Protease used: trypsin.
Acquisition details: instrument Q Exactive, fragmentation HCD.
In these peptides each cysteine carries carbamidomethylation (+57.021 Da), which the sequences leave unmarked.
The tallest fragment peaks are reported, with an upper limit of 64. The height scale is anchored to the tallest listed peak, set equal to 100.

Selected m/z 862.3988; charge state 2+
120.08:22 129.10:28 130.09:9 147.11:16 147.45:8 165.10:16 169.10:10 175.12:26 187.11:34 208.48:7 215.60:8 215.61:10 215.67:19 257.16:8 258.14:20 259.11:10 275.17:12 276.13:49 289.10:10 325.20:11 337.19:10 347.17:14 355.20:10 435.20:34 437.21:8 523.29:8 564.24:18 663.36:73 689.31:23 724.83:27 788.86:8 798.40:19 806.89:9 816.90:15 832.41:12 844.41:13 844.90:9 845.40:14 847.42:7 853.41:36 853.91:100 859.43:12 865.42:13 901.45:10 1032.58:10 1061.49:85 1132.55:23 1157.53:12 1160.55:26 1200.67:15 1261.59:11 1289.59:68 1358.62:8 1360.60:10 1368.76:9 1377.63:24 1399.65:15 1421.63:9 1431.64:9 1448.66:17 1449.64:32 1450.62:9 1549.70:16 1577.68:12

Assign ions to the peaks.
{"147.11": "y1 +K", "275.17": "y2 +Q", "435.20": "y3 +C", "564.24": "y4 +E", "1377.63": "y11", "689.31": "y11++", "1448.66": "y12 +A", "724.83": "y12++", "788.86": "y13++ +Q", "276.13": "b2 +FQ", "347.17": "b3 +A", "901.45": "b8", "1061.49": "b9 +C", "1160.55": "b10 +V", "1289.59": "b11 +E", "1577.68": "b13 +CQ", "129.10": "y1-H2O", "130.09": "y1-NH3", "257.16": "y2-H2O", "258.14": "y2-NH3", "1360.60": "y11-NH3", "259.11": "b2-NH3", "1132.55": "a10", "1261.59": "a11", "169.10": "int AP", "289.10": "int CQ", "325.20": "int PAR", "120.08": "F immonium"}

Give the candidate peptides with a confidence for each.
FQAPARETCVECQK, probability 99%

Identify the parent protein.
LIM domain and actin-binding protein 1 (LIMA1, Q9UHB6), residues 382 to 395.

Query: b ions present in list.
b2, b3, b8, b9, b10, b11 and b13.

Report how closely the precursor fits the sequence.
+0.7 ppm, based on a calculated m/z of 862.3982.